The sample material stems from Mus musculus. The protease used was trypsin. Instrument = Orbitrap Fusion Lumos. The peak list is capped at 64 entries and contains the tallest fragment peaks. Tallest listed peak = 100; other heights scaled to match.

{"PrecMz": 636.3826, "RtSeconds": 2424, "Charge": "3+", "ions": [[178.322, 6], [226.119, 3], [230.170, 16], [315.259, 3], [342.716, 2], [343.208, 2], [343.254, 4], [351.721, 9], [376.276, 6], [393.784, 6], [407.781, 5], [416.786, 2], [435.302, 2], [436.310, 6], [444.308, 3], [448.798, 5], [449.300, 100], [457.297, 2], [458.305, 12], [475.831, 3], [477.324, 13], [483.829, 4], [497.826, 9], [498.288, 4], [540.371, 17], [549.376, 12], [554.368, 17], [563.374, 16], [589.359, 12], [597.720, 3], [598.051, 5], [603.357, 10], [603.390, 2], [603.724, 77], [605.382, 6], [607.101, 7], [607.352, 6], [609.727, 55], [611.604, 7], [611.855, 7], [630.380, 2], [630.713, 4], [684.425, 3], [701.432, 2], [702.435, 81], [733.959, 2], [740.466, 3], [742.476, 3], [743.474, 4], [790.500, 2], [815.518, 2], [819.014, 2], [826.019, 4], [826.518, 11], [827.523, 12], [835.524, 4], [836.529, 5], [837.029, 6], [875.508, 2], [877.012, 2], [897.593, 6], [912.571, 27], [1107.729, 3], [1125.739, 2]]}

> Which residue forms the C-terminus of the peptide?
K (lysine).

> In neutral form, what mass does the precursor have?
The expression (m/z − 1.00728) × 3 evaluates to 1906.126 Da.

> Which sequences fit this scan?
(tmt)-LNK(tmt)T(ph)PIPQTK(tmt)
ID confidence: almost certain

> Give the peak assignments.
b4-H3PO4(2+): 449.300
y4: 702.435
precursor-H3PO4(3+): 603.724
y6: 912.571
b6-H3PO4(2+): 554.368
tag ion: 230.170
y2: 477.324
b6(2+): 603.357
y4(2+): 351.721
b5-H3PO4(2+): 497.826
y3: 605.382
y1: 376.276
b4-H3PO4: 897.593
b3(2+): 407.781
precursor-NH3(3+): 630.713
b1: 343.254
b4(2+): 498.288
y4-H2O: 684.425
a1: 315.259
internal PQ: 226.119
b6-H3PO4: 1107.729
precursor-H2O(3+): 630.380
y5: 815.518
b2: 457.297
y4-H2O(2+): 342.716
y9-H3PO4(2+): 733.959
y4-NH3(2+): 343.208

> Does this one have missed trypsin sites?
1 skipped, after K3.